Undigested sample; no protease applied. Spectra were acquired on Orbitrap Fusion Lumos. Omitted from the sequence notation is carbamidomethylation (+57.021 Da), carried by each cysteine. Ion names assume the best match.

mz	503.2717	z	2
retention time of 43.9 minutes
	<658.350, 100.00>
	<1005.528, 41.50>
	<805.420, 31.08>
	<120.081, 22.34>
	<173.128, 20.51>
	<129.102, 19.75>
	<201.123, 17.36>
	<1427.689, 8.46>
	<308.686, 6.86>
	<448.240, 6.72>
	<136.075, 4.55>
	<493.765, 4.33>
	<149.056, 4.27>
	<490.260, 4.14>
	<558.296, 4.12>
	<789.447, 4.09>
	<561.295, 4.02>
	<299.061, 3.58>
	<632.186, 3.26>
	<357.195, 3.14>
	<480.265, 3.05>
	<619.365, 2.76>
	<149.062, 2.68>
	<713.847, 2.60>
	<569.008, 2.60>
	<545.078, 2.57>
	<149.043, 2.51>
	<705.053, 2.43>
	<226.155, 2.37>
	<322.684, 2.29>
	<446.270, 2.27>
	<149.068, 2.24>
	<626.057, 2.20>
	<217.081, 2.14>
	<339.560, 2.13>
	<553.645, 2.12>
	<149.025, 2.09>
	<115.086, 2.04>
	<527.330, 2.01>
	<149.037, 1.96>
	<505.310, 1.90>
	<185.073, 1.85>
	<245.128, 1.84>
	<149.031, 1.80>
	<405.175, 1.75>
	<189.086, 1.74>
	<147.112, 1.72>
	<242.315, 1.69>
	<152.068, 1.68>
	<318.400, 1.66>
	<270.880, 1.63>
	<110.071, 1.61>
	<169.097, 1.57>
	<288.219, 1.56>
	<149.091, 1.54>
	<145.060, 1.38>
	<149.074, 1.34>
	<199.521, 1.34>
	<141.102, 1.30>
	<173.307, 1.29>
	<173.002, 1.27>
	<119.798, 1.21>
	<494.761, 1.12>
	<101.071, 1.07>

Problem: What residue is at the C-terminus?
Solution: That is lysine (K).

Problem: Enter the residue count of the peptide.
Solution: Length: 9 residues.

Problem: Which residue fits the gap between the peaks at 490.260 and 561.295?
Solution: The difference is 71.035, which corresponds to alanine (A), residue mass 71.037.

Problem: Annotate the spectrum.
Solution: 101.071 = Q immonium | 120.081 = F immonium | 129.102 = y1-18 | 141.102 = internal PA-28 | 147.112 = y1 | 169.097 = internal PA | 173.128 = a2 | 201.123 = b2 | 245.128 = internal FP | 490.260 = y4 | 494.761 = parent-17^2 | 561.295 = y5 | 658.350 = y6 | 805.420 = y7 | 1005.528 = parent

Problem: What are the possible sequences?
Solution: SLFPASQQK (0.99)